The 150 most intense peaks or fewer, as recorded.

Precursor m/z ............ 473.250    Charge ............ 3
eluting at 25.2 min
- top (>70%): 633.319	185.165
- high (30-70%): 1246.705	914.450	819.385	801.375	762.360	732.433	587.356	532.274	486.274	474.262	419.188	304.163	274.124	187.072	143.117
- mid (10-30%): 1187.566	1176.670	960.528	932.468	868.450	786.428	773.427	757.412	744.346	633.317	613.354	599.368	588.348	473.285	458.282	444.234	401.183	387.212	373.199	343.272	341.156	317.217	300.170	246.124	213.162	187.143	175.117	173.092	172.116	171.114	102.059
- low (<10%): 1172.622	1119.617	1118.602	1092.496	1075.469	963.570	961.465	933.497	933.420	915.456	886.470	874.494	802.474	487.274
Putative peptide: VILC(cam)IGETLDER
Estimated probability: 99%
Alternatives: nothing close
Mods: carbamidomethylation on C4 | Formula: C60H104N16O21S | Theoretical neutral mass: 1416.7283 Da | Intensity explained: 62% | Neutral mass: 1416.728 Da
Peak annotations:
143.117: int(IG-CO)
171.114: int(IG)
175.117: y1+
185.165: a2+
187.072: int(GE)
213.162: b2+
274.124: int(LC(cam))
304.163: y2+
401.183: y3-H2O+
419.188: y3+
458.282: a4+
486.274: b4+
487.274: b4+ isotope
532.274: y4+
633.319: y5+
744.346: y6-H2O+
762.360: y6+
801.375: y7-H2O+
819.385: y7+
868.450: b8-H2O+
886.470: b8+
914.450: y8-H2O+
915.456: y8-H2O+ isotope
932.468: y8+
1075.469: y9-NH3+
1092.496: y9+
1187.566: y10-H2O+

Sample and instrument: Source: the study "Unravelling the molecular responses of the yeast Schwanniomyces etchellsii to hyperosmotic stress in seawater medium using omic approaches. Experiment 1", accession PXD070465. Sample details: organism: Schwanniomyces etchellsii; strain: CECT 11406; material: yeast cells. Proteins were proteolysed with trypsin. Acquisition was done on TripleTOF 6600+.